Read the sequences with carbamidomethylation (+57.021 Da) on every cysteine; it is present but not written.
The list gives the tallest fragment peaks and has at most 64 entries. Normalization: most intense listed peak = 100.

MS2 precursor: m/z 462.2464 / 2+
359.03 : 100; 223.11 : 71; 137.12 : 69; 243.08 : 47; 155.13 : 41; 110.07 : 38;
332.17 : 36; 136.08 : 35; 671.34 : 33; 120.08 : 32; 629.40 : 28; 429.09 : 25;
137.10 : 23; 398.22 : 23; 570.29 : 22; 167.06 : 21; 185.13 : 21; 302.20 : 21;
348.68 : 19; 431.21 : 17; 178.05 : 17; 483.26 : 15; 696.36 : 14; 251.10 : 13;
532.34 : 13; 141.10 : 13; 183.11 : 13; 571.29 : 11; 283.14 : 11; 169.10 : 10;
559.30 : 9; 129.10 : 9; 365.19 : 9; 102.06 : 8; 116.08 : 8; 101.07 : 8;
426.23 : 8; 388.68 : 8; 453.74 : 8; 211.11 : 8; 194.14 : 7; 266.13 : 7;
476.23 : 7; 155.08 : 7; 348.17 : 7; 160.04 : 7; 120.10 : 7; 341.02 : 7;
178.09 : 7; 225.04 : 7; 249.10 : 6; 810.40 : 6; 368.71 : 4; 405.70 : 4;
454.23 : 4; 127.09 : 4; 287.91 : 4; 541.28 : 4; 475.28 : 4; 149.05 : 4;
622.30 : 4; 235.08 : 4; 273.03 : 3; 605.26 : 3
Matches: {"LNHQEFK[+8.0142]": "almost certain, 99%"}
Modifications: a heavy SILAC label on K7 | Elemental formula: C35[13C]6H62N10[15N]2O12 | Error: +3.3 ppm | Bond coverage: 5 of 6 | Protein match: Spectrin alpha chain, non-erythrocytic 1 (SPTAN1, Q13813) | Measured neutral mass: 922.478 Da
Peak identities:
immonium Q	101.07
immonium E	102.06
immonium H	110.07
immonium F	120.08
y1-H2O	137.12
y1	155.13
b2-NH3	211.11
y2	302.20
b3-NH3	348.17
y5 2+	348.68
b3	365.19
y6 2+	405.70
prec-NH3 2+	453.74
b4-NH3	476.23
y4	559.30
b5-NH3	605.26
y5	696.36
y6	810.40

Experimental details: Conditions of this sample: organism: Homo sapiens; hepatitis C virus; strain: Huh7.5; material: cell lysate streptavidin pull-down; extract: biotinylated proteins, streptavidin enrichment, in-gel trypsin digest. Proteolysis was carried out with trypsin. Mass spectrometer: Q Exactive. Fragmentation method: HCD.